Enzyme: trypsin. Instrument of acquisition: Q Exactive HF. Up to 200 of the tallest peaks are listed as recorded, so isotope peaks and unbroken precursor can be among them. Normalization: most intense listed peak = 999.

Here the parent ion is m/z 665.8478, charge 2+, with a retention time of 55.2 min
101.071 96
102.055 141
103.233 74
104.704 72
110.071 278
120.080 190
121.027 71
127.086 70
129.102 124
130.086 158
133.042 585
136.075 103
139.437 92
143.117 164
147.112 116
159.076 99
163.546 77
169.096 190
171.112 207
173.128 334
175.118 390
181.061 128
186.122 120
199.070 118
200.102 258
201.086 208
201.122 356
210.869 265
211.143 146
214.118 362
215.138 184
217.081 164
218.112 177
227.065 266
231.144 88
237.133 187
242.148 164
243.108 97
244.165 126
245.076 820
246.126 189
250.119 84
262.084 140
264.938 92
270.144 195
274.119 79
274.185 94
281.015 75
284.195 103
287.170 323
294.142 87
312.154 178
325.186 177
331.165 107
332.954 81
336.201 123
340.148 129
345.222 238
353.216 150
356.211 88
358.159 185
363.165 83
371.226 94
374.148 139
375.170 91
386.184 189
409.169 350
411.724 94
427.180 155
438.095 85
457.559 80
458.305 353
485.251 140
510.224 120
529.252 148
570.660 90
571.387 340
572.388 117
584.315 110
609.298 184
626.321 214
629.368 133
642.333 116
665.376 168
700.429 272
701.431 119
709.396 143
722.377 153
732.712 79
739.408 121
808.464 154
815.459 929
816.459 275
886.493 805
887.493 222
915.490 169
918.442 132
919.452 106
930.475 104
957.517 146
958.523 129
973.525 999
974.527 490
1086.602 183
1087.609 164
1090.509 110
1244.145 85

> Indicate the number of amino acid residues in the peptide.
12 residues.

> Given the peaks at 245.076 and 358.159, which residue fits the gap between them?
Subtraction gives 113.083, which matches the residue mass of leucine or isoleucine (L/I) (113.084).

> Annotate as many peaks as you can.
175.118 y1+ +R, 274.185 y2+ +V, 345.222 y3+ +A, 458.305 y4+ +L, 571.387 y5+ +I, 700.429 y6+ +E, 815.459 y7+ +D, 886.493 y8+ +A, 973.525 y9+ +S, 1086.602 y10+ +L, 245.076 b2+ +ED, 358.159 b3+ +L, 227.065 b2-H2O+, 340.148 b3-H2O+, 427.180 b4-H2O+, 102.055 a1+, 217.081 a2+, 284.195 int LAV, 572.388 y5+ isotope, 701.431 y6+ isotope, 816.459 y7+ isotope, 887.493 y8+ isotope, 974.527 y9+ isotope, 1087.609 y10+ isotope

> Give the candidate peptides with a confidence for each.
EDLSADEILAVR
Est. probability: 0.99

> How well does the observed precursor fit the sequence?
That is an error of +2.6 ppm, since the calculated m/z is 665.8461.

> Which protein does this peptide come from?
Amine oxidase (LOC116308551, A0A6P8J5B0, Actinia tenebrosa), residues 87 to 98.

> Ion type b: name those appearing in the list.
b2 and b3.

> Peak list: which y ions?
y1, y2, y3, y4, y5, y6, y7, y8, y9 and y10.